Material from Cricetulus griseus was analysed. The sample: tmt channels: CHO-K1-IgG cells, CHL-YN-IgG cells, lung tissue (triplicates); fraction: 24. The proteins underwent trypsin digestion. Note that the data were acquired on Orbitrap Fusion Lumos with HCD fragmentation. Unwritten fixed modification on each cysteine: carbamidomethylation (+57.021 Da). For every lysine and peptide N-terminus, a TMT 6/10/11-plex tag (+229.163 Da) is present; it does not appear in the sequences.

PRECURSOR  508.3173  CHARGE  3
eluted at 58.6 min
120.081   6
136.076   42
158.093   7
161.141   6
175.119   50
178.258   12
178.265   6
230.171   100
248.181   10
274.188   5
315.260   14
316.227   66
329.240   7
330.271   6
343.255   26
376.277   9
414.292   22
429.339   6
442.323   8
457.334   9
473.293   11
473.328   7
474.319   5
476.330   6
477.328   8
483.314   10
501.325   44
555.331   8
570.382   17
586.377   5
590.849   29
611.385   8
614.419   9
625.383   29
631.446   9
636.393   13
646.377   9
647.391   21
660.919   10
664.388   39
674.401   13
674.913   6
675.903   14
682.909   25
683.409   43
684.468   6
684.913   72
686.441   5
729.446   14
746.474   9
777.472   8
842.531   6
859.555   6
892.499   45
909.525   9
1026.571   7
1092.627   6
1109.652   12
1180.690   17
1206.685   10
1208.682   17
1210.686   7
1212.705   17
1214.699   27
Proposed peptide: LASYLDKVR
Certainty: very high, 99%
Lower-ranked matches: none found
Modified residues: only the fixed ones; Elemental formula: C64[13C]8H121N15[15N]2O18; Calculated monoisotopic mass: 1521.9285 Da; Matched intensity: 63%; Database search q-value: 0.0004; Precursor neutral mass: 1521.930 Da; Order taken from the database: none
Assignments:
136.076 → immonium Y
158.093 → y1-NH3
175.119 → y1
230.171 → intact tag
274.188 → y2
315.260 → a1
316.227 → y3++
343.255 → b1
414.292 → b2
429.339 → int. KV-CO
457.334 → int. KV
473.293 → int. DK
473.328 → a3
483.314 → b3-H2O
501.325 → b3
555.331 → y7++
586.377 → int. LDK
590.849 → y8++
614.419 → y3-NH3
625.383 → b7++
631.446 → y3
636.393 → a4
646.377 → b4-H2O
664.388 → b4
674.913 → b8++
729.446 → y4-NH3
746.474 → y4
777.472 → b5
842.531 → y5-NH3
859.555 → y5
892.499 → b6
1092.627 → y7-NH3
1109.652 → y7
1180.690 → y8